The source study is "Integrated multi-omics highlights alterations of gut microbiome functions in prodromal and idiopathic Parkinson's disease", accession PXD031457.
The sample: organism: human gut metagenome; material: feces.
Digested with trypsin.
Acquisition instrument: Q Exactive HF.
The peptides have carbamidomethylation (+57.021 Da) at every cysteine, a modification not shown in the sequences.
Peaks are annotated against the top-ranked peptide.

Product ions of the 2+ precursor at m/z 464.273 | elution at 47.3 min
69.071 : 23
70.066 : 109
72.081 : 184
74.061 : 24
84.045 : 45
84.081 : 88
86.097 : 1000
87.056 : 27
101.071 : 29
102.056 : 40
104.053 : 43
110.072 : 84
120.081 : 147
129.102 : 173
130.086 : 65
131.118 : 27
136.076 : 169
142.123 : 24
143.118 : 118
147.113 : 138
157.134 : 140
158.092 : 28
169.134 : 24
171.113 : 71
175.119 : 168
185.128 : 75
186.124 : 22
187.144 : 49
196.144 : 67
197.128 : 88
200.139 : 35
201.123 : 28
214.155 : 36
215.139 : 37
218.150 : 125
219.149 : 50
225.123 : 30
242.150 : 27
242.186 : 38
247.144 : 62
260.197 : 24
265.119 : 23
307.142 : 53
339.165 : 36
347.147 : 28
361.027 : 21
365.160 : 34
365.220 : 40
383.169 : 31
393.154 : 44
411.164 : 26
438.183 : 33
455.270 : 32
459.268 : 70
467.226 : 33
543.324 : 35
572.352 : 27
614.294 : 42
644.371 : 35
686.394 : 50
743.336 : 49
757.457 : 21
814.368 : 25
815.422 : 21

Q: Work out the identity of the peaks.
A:
86.097 → imm(L/I)
72.081 → imm(V)
175.119 → y1
459.268 → y4
686.394 → y6
84.045 → imm(Q-NH3)
339.165 → b3-NH3
214.155 → a2
455.270 → parent-H2O^2
225.123 → b2-NH3
101.071 → a1
158.092 → y1-NH3
572.352 → y5
87.056 → imm(N)
242.150 → b2

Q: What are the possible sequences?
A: QLNINAVR (0.95)

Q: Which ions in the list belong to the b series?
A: b2.

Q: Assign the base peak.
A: m/z 86.097 = imm(L/I); the immonium ion of leucine or isoleucine.

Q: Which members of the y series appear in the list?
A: y1, y4, y5 and y6.